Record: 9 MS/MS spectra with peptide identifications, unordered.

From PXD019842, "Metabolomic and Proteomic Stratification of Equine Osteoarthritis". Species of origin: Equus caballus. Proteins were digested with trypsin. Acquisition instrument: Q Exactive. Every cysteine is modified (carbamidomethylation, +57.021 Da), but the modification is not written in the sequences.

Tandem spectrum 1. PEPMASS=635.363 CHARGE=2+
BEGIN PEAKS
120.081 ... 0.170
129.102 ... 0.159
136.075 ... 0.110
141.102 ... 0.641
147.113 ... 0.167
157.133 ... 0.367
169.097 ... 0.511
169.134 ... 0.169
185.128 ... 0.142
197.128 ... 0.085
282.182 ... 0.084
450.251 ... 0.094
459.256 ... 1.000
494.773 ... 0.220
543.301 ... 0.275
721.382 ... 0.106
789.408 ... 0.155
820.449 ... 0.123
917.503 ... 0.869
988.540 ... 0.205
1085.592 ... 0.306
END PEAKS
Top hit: ALPAPVERTTSK
Match confidence: 99%
Mods: none
Chemical formula: C55H96N16O18
Explained intensity: 93%
Ion assignments:
  129.10 y1-H2O
  141.10 internal PA-CO
  147.11 y1
  157.13 a2
  169.10 internal PA
  169.13 internal PV-CO
  185.13 b2
  197.13 internal PV
  282.18 b3
  450.25 y8-H2O++
  459.26 y8++
  494.77 y9++
  543.30 y10++
  721.38 y6
  820.45 y7
  917.50 y8
  988.54 y9
  1085.59 y10

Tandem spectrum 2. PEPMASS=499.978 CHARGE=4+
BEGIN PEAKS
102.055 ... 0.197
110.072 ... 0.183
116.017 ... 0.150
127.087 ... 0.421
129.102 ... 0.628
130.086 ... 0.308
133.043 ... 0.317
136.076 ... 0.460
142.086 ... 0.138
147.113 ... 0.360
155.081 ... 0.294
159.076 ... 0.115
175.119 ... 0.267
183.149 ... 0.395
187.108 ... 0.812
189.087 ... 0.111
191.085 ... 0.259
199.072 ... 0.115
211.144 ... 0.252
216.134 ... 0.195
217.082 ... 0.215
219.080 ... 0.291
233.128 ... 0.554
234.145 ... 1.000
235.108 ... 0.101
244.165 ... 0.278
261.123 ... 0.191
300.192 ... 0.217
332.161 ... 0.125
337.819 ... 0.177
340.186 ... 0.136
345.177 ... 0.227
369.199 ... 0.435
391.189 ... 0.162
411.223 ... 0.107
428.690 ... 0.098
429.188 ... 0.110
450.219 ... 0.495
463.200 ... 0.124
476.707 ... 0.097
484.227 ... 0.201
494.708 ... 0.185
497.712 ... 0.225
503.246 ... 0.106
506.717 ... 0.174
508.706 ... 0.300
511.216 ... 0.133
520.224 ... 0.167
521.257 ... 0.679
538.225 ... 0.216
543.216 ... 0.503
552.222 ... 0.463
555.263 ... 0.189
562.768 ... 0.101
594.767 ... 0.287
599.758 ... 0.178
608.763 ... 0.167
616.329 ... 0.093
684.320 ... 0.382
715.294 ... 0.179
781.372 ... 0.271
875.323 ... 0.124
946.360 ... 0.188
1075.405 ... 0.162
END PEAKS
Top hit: M[Oxidation]ATQHRDCSLPYASESK
Match confidence: 99%
Mods: oxidation on M1
Chemical formula: C81H129N25O30S2
Explained intensity: 64%
Ion assignments:
  102.06 immonium E
  110.07 immonium H
  129.10 y1-H2O
  130.09 y1-NH3
  133.04 immonium C(cam)
  136.08 immonium Y
  147.11 y1
  155.08 b2-CH4SO
  159.08 internal AS
  183.15 internal LP-CO
  189.09 internal SE-CO
  191.09 a2
  199.07 internal SE-H2O
  211.14 internal LP
  216.13 y2-H2O
  217.08 internal SE
  219.08 b2
  233.13 internal PY-CO
  234.15 y2
  235.11 internal YA
  261.12 internal PY
  332.16 internal PYA
  345.18 y3-H2O
  391.19 y7++
  428.69 b7++
  450.22 y4
  503.25 y5-H2O
  508.71 b8++
  521.26 y5
  543.22 b9-H2O++
  552.22 b9++
  599.76 b10-H2O++
  608.76 b10++
  684.32 y6
  781.37 y7

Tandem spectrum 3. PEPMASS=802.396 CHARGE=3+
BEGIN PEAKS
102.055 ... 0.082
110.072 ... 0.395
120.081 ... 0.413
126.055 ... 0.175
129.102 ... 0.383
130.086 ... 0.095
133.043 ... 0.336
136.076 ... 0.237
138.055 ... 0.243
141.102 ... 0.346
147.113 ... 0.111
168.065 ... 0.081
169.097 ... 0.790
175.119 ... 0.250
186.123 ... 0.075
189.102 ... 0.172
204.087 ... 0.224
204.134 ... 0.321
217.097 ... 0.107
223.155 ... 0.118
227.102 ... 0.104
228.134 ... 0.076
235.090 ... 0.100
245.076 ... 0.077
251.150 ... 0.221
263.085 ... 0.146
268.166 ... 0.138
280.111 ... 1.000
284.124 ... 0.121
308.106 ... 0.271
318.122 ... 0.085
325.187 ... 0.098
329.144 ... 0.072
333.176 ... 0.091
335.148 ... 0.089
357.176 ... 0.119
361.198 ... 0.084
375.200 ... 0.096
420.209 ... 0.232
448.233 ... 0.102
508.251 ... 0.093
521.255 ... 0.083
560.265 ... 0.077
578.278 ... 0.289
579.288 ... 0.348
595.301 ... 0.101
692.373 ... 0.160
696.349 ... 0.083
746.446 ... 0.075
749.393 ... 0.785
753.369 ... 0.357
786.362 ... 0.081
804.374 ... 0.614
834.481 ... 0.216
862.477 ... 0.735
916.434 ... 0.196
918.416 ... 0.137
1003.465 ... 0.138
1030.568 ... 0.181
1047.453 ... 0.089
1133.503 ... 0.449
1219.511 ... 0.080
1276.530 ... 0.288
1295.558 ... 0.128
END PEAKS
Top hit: HLQEALGLPAVGGDENPEGTSEGK
Match confidence: 99%
Mods: none
Chemical formula: C101H161N29O39
Explained intensity: 60%
Ion assignments:
  102.06 immonium E
  110.07 immonium H
  129.10 y1-H2O
  130.09 y1-NH3
  141.10 internal PA-CO
  147.11 y1
  169.10 internal PA
  186.12 y2-H2O
  204.13 y2
  223.16 a2
  227.10 internal PE
  228.13 internal AVG
  245.08 internal DE
  251.15 b2
  268.17 internal GLP
  284.12 internal PEG
  325.19 internal PAVG
  329.14 internal QEA
  333.18 y3
  361.20 b3-H2O
  375.20 b7++
  420.21 y4
  508.25 b4
  521.26 y5
  560.27 y6-H2O
  578.28 y6
  579.29 b5
  692.37 b6
  749.39 b7
  786.36 y8-H2O
  804.37 y8
  834.48 a8
  862.48 b8
  918.42 y9
  1030.57 b10
  1047.45 y10
  1219.51 y12
  1276.53 y13

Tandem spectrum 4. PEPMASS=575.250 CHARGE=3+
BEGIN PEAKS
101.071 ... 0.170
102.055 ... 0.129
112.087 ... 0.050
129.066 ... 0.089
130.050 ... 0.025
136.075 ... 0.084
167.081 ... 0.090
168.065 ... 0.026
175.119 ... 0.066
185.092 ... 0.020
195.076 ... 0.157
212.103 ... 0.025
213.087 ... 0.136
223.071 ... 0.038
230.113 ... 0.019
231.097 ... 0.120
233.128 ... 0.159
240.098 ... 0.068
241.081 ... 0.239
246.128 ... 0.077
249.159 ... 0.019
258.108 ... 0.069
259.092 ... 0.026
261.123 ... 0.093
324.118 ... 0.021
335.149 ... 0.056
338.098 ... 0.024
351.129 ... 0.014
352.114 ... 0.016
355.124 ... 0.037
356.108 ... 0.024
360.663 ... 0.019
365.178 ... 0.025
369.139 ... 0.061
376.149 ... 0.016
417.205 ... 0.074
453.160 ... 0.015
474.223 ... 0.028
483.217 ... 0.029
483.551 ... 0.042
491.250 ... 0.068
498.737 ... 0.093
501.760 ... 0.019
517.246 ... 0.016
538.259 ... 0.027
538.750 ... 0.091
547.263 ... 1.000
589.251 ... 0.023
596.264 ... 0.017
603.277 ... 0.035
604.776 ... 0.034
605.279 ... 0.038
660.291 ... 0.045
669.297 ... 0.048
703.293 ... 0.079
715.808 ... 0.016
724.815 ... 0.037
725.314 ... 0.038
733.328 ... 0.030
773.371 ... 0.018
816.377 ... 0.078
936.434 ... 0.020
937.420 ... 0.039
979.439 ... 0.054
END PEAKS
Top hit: EEQEDPYLNDRCR
Match confidence: 99%
Mods: only the fixed ones
Chemical formula: C69H106N22O28S
Explained intensity: 81%
Ion assignments:
  101.07 immonium Q
  102.06 a1
  112.09 immonium R-NH3
  136.08 immonium Y
  175.12 y1
  185.09 internal DP-CO
  213.09 internal DP
  230.11 internal EQ-CO
  231.10 a2
  233.13 internal PY-CO
  240.10 internal EQ-H2O
  241.08 b2-H2O
  246.13 y3++
  258.11 internal EQ
  259.09 b2
  261.12 internal PY
  335.15 y2
  360.66 y5++
  369.14 b3-H2O
  376.15 internal DPY
  417.21 y6++
  474.22 y3-NH3
  491.25 y3
  498.74 y7++
  538.26 y8-H2O++
  538.75 y8-NH3++
  547.26 y8++
  589.25 y4-NH3
  596.26 y9-NH3++
  603.28 internal PYLND
  604.78 y9++
  605.28 y9++ isotope
  660.29 y10-H2O++
  669.30 y10++
  703.29 y5-NH3
  724.82 y11-NH3++
  725.31 y11-NH3++ isotope
  733.33 y11++
  816.38 y6-NH3
  979.44 y7-NH3

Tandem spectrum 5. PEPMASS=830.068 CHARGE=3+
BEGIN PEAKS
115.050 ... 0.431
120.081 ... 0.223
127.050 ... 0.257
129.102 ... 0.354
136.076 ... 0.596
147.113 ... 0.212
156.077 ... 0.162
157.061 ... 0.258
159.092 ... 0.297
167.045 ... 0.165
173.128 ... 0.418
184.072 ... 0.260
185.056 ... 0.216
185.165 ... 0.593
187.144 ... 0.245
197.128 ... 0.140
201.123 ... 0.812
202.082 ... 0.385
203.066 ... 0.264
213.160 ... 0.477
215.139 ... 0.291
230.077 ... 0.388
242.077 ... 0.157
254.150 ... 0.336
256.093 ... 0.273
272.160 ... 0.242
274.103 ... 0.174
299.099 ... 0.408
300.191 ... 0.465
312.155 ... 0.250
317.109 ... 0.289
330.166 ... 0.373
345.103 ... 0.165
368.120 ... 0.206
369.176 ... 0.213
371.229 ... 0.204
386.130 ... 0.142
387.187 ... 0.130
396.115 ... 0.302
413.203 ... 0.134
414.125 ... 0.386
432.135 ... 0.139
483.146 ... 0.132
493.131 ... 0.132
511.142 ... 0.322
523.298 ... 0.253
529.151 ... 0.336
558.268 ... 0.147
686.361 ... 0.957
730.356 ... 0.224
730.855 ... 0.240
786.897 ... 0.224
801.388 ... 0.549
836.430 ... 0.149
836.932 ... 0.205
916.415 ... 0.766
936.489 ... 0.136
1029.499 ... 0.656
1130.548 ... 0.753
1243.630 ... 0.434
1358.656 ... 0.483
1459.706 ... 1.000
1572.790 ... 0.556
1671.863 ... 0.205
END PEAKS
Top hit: GGSDNDASLVITDLTLDDYGRYK
Match confidence: 99%
Mods: none
Chemical formula: C106H166N28O41
Explained intensity: 75%
Ion assignments:
  115.05 b2
  129.10 y1-H2O
  136.08 immonium Y
  147.11 y1
  173.13 internal SL-CO
  184.07 b3-H2O
  185.06 internal SD-H2O
  185.17 internal LV-CO
  187.14 internal IT-CO
  197.13 internal IT-H2O
  201.12 internal SL
  202.08 b3
  203.07 internal SD
  213.16 internal LV
  215.14 internal IT
  230.08 internal DN
  254.15 internal ASL-H2O
  256.09 internal DAS-H2O
  272.16 internal ASL
  274.10 internal DAS
  299.10 b4-H2O
  300.19 internal SLV
  312.16 internal ITD-H2O
  317.11 b4
  330.17 internal ITD
  345.10 internal DND
  371.23 internal ASLV
  387.19 internal DASL
  414.13 b5-NH3
  432.14 internal SDND
  523.30 y4
  529.15 b6-NH3
  686.36 y5
  730.36 y12++
  730.86 y12++ isotope
  786.90 y13++
  801.39 y6
  836.43 y14++
  836.93 y14++ isotope
  936.49 y16++
  1243.63 y10
  1358.66 b14
  1459.71 b15
  1572.79 b16
  1671.86 y14

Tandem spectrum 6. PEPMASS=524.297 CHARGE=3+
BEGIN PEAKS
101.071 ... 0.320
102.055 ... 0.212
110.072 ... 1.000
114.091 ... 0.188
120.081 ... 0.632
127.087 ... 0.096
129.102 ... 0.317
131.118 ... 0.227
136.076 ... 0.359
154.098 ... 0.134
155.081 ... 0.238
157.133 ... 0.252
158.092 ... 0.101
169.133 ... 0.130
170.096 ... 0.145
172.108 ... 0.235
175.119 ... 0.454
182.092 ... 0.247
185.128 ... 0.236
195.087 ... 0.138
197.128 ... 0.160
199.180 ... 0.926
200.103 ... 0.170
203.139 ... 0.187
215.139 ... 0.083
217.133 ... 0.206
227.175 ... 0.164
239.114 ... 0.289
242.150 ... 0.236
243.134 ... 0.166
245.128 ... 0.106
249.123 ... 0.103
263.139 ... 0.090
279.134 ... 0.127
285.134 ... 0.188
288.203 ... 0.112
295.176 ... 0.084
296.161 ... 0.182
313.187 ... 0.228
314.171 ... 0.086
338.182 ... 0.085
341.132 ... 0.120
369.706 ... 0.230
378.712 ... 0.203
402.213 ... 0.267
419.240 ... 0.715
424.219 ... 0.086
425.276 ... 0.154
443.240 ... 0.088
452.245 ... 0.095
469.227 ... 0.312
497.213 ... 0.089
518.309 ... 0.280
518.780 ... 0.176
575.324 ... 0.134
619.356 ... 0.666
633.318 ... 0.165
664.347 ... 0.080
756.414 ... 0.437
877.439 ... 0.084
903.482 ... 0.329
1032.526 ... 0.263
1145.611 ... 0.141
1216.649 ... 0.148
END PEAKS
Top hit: ILQALEFHTVPFR
Match confidence: 99%
Mods: none
Chemical formula: C75H115N19O18
Explained intensity: 74%
Ion assignments:
  101.07 immonium Q
  102.06 immonium E
  110.07 immonium H
  120.08 immonium F
  157.13 internal AL-CO
  158.09 y1-NH3
  169.13 internal VP-CO
  172.11 internal QA-CO
  175.12 y1
  185.13 internal AL
  197.13 internal VP
  199.18 a2
  200.10 internal QA
  215.14 internal LE-CO
  217.13 internal PF-CO
  227.18 b2
  239.11 internal HT
  242.15 internal LQ
  243.13 internal LE
  245.13 internal PF
  285.13 internal FH
  296.16 internal ALE-H2O
  313.19 internal LQA
  314.17 internal ALE
  338.18 internal HTV
  369.71 y6-H2O++
  378.71 y6++
  402.21 y3-NH3
  419.24 y3
  443.24 y7-H2O++
  452.25 y7++
  518.31 y4
  518.78 b9-NH3++
  619.36 y5
  664.35 y11-NH3++
  756.41 y6
  903.48 y7
  1032.53 y8
  1145.61 y9
  1216.65 y10

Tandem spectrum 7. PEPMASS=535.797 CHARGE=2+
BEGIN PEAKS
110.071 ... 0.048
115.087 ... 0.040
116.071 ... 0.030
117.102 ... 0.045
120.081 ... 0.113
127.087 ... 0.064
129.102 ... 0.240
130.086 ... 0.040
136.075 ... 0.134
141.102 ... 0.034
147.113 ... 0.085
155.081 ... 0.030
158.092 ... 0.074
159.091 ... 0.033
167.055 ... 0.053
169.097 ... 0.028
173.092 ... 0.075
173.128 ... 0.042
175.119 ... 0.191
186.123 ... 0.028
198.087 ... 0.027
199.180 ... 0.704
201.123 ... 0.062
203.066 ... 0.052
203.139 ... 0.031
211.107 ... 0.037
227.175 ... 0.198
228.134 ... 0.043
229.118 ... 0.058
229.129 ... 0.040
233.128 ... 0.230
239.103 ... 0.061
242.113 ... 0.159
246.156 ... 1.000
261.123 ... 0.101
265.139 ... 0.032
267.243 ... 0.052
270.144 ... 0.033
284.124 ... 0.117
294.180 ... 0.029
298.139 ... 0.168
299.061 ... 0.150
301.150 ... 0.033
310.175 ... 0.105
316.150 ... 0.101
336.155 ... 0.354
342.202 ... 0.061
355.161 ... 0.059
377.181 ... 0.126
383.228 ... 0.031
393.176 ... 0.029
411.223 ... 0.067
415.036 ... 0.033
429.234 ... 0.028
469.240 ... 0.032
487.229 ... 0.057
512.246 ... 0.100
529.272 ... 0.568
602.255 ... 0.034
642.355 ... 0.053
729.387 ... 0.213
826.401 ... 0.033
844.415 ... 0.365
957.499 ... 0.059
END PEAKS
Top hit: LLDSLPADAR
Match confidence: 99%
Mods: none
Chemical formula: C46H79N13O16
Explained intensity: 61%
Ion assignments:
  141.10 internal PA-CO
  158.09 y1-NH3
  169.10 internal PA
  173.13 internal SL-CO
  175.12 y1
  199.18 a2
  201.12 internal SL
  203.07 internal DS
  227.18 b2
  229.12 internal LD
  229.13 y2-NH3
  246.16 y2
  265.14 y5++
  284.12 internal PAD
  298.14 internal LDS-H2O
  316.15 internal LDS
  342.20 b3
  355.16 internal PADA
  411.22 b4-H2O
  429.23 b4
  512.25 y5-NH3
  529.27 y5
  642.36 y6
  729.39 y7
  826.40 y8-H2O
  844.42 y8
  957.50 y9

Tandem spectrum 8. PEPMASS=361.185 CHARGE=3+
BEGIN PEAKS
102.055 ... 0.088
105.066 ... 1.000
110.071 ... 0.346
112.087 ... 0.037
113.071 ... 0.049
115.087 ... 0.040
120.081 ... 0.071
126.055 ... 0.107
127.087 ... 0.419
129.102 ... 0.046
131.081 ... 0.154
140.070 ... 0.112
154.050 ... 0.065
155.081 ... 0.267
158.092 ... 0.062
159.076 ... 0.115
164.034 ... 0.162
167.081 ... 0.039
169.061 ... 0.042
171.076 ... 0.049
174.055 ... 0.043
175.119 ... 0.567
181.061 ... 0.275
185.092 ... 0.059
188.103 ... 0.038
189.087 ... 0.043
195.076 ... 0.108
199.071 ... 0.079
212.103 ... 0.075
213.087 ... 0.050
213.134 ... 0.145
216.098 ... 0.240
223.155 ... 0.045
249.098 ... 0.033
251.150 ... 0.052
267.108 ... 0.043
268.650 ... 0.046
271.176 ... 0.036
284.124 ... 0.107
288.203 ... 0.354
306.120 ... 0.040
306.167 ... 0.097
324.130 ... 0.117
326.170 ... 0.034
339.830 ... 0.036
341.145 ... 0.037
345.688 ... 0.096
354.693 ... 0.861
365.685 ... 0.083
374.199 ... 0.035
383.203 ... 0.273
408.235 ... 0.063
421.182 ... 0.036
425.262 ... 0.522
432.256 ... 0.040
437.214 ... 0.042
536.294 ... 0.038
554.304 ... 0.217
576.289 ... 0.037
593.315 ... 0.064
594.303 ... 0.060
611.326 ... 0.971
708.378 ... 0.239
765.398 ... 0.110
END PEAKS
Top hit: SQTGPGEHLR
Match confidence: 99%
Mods: none
Chemical formula: C44H72N16O16
Explained intensity: 74%
Ion assignments:
  102.06 immonium E
  110.07 immonium H
  112.09 immonium R-NH3
  127.09 internal GP-CO
  131.08 internal TG-CO
  155.08 internal GP
  158.09 y1-NH3
  159.08 internal TG
  175.12 y1
  188.10 a2
  199.07 b2-NH3
  212.10 internal GPG
  213.13 y3++
  216.10 b2
  223.16 internal HL-CO
  249.10 internal EH-H2O
  251.15 internal HL
  267.11 internal EH
  268.65 y4-H2O++
  271.18 y2-NH3
  284.12 internal PGE
  288.20 y2
  306.12 internal GEH-H2O
  306.17 y5++
  324.13 internal GEH
  341.15 internal GPGE
  345.69 y6-H2O++
  354.69 y6++
  374.20 y7-H2O++
  383.20 y7++
  408.24 y3-NH3
  421.18 internal PGEH
  425.26 y3
  437.21 internal GEHL
  536.29 y4-H2O
  554.30 y4
  593.32 y5-H2O
  594.30 y5-NH3
  611.33 y5
  708.38 y6
  765.40 y7

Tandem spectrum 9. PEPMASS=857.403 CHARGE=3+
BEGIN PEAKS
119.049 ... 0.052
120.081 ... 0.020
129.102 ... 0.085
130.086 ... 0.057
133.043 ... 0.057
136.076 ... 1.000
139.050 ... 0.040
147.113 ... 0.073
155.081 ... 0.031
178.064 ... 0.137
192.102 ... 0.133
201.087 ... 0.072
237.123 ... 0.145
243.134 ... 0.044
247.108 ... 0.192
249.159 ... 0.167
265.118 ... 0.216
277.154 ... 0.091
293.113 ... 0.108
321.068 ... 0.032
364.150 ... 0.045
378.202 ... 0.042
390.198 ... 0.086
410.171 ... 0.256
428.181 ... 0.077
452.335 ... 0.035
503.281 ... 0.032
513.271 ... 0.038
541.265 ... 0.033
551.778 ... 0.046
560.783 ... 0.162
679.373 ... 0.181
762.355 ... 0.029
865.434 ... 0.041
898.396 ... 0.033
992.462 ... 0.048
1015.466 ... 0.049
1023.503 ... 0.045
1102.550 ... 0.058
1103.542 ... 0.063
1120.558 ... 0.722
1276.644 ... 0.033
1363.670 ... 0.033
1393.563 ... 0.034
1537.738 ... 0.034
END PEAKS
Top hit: YTYIYEAESSSGVPGTADSRSTTK
Match confidence: 90%
Mods: none
Chemical formula: C110H168N28O43
Explained intensity: 83%
Ion assignments:
  129.10 y1-H2O
  130.09 y1-NH3
  136.08 immonium Y
  147.11 y1
  155.08 internal PG
  201.09 internal EA
  237.12 a2
  247.11 b2-H2O
  249.16 internal YI-CO
  265.12 b2
  277.15 internal YI
  293.11 internal YE
  364.15 internal YEA
  378.20 internal TYI
  410.17 b3-H2O
  428.18 b3
  513.27 a4
  541.27 b4
  551.78 y11-H2O++
  560.78 y11++
  679.37 y6
  865.43 y8
  1015.47 y20++
  1023.50 y10
  1102.55 y11-H2O
  1120.56 y11
  1276.64 y13
  1363.67 y14
  1537.74 y16